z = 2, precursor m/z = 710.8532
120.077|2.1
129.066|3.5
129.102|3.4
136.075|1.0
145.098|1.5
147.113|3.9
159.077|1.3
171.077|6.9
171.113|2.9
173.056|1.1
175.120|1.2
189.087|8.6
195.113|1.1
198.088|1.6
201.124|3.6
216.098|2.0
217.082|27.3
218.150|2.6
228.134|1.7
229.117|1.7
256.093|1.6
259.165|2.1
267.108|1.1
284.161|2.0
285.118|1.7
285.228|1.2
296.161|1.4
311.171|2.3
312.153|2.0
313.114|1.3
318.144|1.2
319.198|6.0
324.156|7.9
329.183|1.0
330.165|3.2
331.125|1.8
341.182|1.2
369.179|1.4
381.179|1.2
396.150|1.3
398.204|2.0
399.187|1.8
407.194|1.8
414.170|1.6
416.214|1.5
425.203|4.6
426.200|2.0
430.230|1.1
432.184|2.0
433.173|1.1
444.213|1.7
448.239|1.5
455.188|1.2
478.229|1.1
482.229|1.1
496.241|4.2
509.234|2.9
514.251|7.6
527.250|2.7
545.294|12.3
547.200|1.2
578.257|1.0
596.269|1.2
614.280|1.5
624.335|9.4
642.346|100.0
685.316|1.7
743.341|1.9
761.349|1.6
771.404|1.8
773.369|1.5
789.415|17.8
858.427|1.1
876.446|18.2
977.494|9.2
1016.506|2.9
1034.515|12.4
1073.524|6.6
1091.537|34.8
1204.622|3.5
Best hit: TDLGGTSFPPETAK, 99%
Mods: none | Error: +2.6 ppm | Backbone bonds with an ion: 12 of 13 | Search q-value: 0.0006 | Protein: Uncharacterized protein (MELA_02082, A0A564ZLG0) | Location: 109-122 | Organism: Candidatus Methylomirabilis | Order taken from the database: T1-D2
Matched peaks:
- y1-H2O, 129.102
- y1, 147.113
- internal GT, 159.077
- internal LG, 171.113
- a2, 189.087
- internal PP, 195.113
- internal GGT-H2O, 198.088
- y2-NH3, 201.124
- internal GGT, 216.098
- b2, 217.082
- y2, 218.150
- internal LGG, 228.134
- internal DL, 229.117
- b3-H2O, 312.153
- y3, 319.198
- internal PPE, 324.156
- internal LGGT, 329.183
- b3, 330.165
- b4-H2O, 369.179
- internal PETA, 399.187
- a5, 416.214
- internal PPET, 425.203
- b5-H2O, 426.200
- y4-H2O, 430.230
- b5, 444.213
- y4, 448.239
- internal PPETA, 496.241
- b6-H2O, 527.250
- y5, 545.294
- b7-H2O, 614.280
- y6-H2O, 624.335
- y6, 642.346
- b8-H2O, 761.349
- y7-H2O, 771.404
- y7, 789.415
- y8, 876.446
- y9, 977.494
- y10-H2O, 1016.506
- y10, 1034.515
- y11-H2O, 1073.524
- y11, 1091.537
- y12, 1204.622

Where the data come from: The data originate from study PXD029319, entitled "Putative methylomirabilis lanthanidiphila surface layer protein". Organism: Candidatus Methylomirabilis lanthanidiphila. The study asks what gives Methylomirabilis lanthanidiphila its polygonal cell shape and identifies its surface layer (S-layer) protein. S-layer patches were enriched from an anaerobic methane-oxidizing bioreactor enrichment culture by SDS boiling and ultracentrifugation, then digested in solution and analysed by shotgun proteomics, including a check for glycosylation. Sample conditions: material: enriched S-layer patches from bioreactor enrichment culture; medium: nitrite mineral medium with methane; extract: S-layer enrichment (SDS boiling, ultracentrifugation). Proteolysis: trypsin. Measurements were performed with Q Exactive as the instrument.